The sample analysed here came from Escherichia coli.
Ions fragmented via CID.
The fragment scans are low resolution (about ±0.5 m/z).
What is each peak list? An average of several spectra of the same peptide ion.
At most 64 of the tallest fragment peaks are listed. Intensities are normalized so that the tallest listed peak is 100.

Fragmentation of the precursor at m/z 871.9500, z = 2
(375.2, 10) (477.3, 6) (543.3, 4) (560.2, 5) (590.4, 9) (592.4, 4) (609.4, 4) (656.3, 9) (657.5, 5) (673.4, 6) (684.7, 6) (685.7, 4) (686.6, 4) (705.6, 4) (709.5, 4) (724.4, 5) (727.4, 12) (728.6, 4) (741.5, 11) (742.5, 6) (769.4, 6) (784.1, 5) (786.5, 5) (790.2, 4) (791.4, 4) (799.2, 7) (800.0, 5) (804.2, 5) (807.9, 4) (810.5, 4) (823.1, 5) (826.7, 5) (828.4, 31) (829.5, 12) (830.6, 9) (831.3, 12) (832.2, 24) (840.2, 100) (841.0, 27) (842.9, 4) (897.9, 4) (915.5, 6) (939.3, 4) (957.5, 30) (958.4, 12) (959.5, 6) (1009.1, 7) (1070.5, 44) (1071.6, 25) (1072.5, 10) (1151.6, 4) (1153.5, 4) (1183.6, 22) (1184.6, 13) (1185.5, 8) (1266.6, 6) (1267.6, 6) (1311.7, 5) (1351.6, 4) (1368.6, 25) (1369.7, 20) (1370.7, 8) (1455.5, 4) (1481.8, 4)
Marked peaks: [(477.3, "y5"), (590.4, "y6"), (727.4, "y7"), (828.4, "y8"), (957.5, "y9"), (1070.5, "y10"), (1183.6, "y11"), (592.4, "y11(2+)"), (1311.7, "y12"), (1368.6, "y13"), (1481.8, "y14"), (741.5, "y14(2+)"), (375.2, "b3"), (560.2, "b5"), (673.4, "b6"), (786.5, "b7"), (915.5, "b8"), (1153.5, "b10"), (1266.6, "b11"), (810.5, "y8-18"), (1351.6, "y13-17"), (543.3, "b5-17"), (656.3, "b6-17"), (769.4, "b7-17"), (728.6, "y7 iso1"), (829.5, "y8 iso1"), (958.4, "y9 iso1"), (1071.6, "y10 iso1"), (1184.6, "y11 iso1"), (1267.6, "b11 iso1"), (1369.7, "y13 iso1")]
Peptide: M(ox)NIGQILETHLGMAAK - 99%
From protein: DNA-directed RNA polymerase subunit beta (rpoB, P0A8V2)
Residues: 1107-1122
Taxon: Escherichia coli
Stretches of unproven order: M1-N2, G12-K16